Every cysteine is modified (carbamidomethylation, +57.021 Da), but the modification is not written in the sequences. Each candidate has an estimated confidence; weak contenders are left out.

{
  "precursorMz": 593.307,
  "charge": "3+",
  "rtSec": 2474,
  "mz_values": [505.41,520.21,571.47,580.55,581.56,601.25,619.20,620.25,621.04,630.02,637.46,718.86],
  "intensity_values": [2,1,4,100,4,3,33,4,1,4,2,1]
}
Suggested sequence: GSDFLVPTSGQALGATTR
ID confidence: weak, 60%
Other possibilities: anything else [weak, 40%]
Neutral mass: 1776.899 Da
Explained peaks: 580.55 -> y12 2+, 619.20 -> b6, 620.25 -> b6 iso1, 630.02 -> y13 2+, 637.46 -> b13 2+

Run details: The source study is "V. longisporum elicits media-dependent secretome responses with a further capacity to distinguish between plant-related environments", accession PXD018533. Species: Verticillium longisporum. The sample: strain: Vl43; material: culture supernatant (exoproteome); medium: simulated xylem medium; time: 4 days in test medium after 4 days pre-culture. The peptides come from proteins digested with trypsin. Acquired on LTQ Orbitrap Velos with CID. Fragments were measured at unit resolution, so match them within 0.5 m/z.